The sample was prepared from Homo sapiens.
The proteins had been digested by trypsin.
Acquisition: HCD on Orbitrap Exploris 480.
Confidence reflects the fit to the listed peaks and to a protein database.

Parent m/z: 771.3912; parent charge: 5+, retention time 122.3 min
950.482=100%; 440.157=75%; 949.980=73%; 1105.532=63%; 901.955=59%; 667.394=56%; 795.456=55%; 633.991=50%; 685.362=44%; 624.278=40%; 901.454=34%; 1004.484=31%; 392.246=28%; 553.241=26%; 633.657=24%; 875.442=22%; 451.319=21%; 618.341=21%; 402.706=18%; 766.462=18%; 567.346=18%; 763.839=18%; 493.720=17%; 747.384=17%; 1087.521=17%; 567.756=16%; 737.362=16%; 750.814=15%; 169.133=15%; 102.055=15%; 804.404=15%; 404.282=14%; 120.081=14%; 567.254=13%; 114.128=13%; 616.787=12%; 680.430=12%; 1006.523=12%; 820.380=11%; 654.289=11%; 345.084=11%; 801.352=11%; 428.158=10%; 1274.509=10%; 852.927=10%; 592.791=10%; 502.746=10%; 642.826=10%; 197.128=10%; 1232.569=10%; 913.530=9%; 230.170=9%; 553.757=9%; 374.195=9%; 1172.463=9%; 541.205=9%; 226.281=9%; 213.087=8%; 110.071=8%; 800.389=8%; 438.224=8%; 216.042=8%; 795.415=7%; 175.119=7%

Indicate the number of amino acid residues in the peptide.
Its length is 30 residues.

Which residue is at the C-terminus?
That is lysine (K).

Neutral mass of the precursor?
(m/z − 1.00728) × 5 = 3851.920 Da.

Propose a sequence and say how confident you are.
1) (tmtpro)-SPEEGAETPVY(ph)LALLPPDAEGPHGQFVSEK(tmtpro) (confidence 95%)
2) (tmtpro)-SPEEGAET(ph)PVYLALLPPDAEGPHGQFVSEK(tmtpro) (confidence 5%)
The fragments leave the site open.

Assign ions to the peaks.
- Imm-E, 102.055
- Imm-H, 110.071
- Imm-F, 120.081
- int PV-CO, 169.133
- int PV, 197.128
- int PD, 213.087
- Imm-Y(ph), 216.042
- b1, 392.246
- int Y(ph)LA, 428.158
- int PVY(ph), 440.157
- y1, 451.319
- int TPVY(ph), 541.205
- int PVY(ph)L, 553.241
- b3, 618.341
- int PVY(ph)LA, 624.278
- y15 3+, 633.657
- y15 3+ isotope, 633.991
- y3, 667.394
- int PVY(ph)LAL, 737.362
- b4, 747.384
- y4, 766.462
- y12 2+, 795.415
- b5, 804.404
- y13 2+, 852.927
- b6, 875.442
- y14 2+, 901.454
- y14 2+ isotope, 901.955
- y5, 913.530
- y15 2+, 949.980
- y23 3+, 950.482
- b7, 1004.484
- y16 2+, 1006.523
- b8-H2O, 1087.521
- b8, 1105.532

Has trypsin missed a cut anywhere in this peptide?
No missed cleavages.